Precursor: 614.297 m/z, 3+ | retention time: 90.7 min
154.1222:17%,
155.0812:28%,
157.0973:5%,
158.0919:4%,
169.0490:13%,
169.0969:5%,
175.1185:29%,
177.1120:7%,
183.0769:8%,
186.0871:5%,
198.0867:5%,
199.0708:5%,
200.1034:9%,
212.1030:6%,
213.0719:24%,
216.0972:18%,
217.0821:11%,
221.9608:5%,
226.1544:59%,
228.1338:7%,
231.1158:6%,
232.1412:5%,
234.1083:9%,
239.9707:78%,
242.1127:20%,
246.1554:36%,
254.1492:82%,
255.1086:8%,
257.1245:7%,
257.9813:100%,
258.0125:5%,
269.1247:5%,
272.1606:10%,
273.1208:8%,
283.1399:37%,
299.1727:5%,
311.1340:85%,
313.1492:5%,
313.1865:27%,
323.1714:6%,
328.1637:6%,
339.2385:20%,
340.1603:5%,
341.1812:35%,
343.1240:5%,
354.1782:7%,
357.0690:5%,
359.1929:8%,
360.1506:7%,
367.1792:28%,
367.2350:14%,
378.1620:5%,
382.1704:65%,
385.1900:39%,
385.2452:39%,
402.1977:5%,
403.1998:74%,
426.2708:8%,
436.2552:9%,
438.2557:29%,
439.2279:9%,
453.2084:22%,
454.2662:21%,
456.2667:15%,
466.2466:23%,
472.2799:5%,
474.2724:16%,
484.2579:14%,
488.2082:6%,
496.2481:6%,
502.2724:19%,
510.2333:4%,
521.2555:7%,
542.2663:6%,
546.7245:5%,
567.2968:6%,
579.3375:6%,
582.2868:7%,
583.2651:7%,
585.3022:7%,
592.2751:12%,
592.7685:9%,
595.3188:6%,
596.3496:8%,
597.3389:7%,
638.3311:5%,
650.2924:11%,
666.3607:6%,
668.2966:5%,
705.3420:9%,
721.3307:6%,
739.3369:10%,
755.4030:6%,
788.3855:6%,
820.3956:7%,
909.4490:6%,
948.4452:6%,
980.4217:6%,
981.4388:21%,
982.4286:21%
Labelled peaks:
y2 +QS 234.1083
y4 +GS 378.1620
b2 +[Gln->pyro-Glu]-QA 183.0769
b4 +GA 311.1340
b5 +A 382.1704
b6 +A 453.2084
b7 +G 510.2333
b9 +TG 668.2966
b10 +A 739.3369
b12 +VA 909.4490
y2-H2O 216.0972
y2-NH3 217.0821
y4-H2O 360.1506
y6-H2O 488.2082
b9-H2O 650.2924
b10-H2O 721.3307
b11-H2O 820.3956
b13-H2O 948.4452
a2 155.0812
a3 212.1030
a4 283.1399
a5 354.1782
internal-GAG 186.0871
internal-AGA 200.1034
internal-GAV 228.1338
internal-GSQ-H2O 255.1086
internal-AGAG 257.1245
internal-GSQ 273.1208
internal-GAVA 299.1727
First choice: [Gln->pyro-Glu]-QAGAAAGTGAVAGVAAGAGAGSQS
Assignment confidence: 90%
Modified residues: cyclisation to pyroglutamate on the N-terminus; Elemental formula: C74H121N25O30; Cleavages seen: 10 of 23; Protein: Uncharacterized protein (CHLRE_01g032750v5, A8HQP3); Residues: 161-184; Order not fixed by the main ion series: Q1-A2, G3-A4, T8-G9, V11-A12, G13-A20, G21-S22, Q23-S24

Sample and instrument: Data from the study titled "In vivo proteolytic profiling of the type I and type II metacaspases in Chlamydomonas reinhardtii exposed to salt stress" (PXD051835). Sample origin: Chlamydomonas reinhardtii. Proteolysis: trypsin. Fragmentation: HCD; instrument: Q Exactive HF.